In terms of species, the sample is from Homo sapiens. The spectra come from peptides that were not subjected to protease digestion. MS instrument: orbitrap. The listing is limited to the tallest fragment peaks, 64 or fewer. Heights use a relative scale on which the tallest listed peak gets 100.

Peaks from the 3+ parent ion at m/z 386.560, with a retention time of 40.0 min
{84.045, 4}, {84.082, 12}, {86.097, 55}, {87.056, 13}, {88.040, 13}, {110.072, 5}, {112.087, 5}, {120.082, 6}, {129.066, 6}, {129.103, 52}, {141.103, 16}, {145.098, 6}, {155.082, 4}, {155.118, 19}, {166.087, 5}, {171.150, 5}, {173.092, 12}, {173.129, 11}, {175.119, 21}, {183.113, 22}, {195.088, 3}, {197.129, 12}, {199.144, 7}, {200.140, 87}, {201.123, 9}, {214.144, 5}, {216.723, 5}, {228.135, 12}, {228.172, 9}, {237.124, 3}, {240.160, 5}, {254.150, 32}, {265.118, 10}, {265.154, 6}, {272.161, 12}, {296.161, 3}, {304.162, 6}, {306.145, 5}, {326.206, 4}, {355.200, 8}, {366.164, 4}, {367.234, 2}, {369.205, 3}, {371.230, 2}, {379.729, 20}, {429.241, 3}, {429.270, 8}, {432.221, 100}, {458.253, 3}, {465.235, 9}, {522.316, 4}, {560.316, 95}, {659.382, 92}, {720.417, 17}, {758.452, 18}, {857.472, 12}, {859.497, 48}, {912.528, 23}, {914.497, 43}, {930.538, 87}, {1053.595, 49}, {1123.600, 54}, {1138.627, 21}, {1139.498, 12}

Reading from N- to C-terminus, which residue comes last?
Arginine [R].

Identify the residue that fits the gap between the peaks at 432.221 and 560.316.
Delta = 128.095; match: lysine (K) (residue mass 128.095).

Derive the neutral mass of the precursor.
Mass (neutral) 1156.658 Da, computed as (m/z − 1.00728) × 3.

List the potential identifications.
{"NIATVVKGAER": "secure, 99%"}

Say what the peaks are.
175.119	y1 +R
304.162	y2 +E
432.221	y4 +GA
560.316	y5 +K
659.382	y6 +V
758.452	y7 +V
379.729	y7++
859.497	y8 +T
930.538	y9 +A
522.316	y10++ +I
228.135	b2 +NI
912.528	y9-H2O
87.056	a1
200.140	a2
129.066	internal-GA
145.098	internal-AT-CO
155.082	internal-AT-H2O
171.150	internal-VV-CO
173.092	internal-AT
173.129	internal-TV-CO
183.113	internal-TV-H2O
199.144	internal-VV
201.123	internal-TV
228.172	internal-VK
254.150	internal-ATV-H2O
272.161	internal-ATV
371.230	internal-ATVV
84.045	immonium E-H2O
84.082	immonium K-NH3
86.097	immonium L/I
112.087	immonium R-NH3

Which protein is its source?
Serine/threonine-protein kinase 32B (STK32B, Q9NY57), residues 166 to 176.

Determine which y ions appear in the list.
y1, y2, y4, y5, y6, y7, y8, y9 and y10.

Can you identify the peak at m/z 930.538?
m/z 930.538 is identified as y9, representing the last 9 residues (ATVVKGAER), charge 1+.

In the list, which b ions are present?
b2.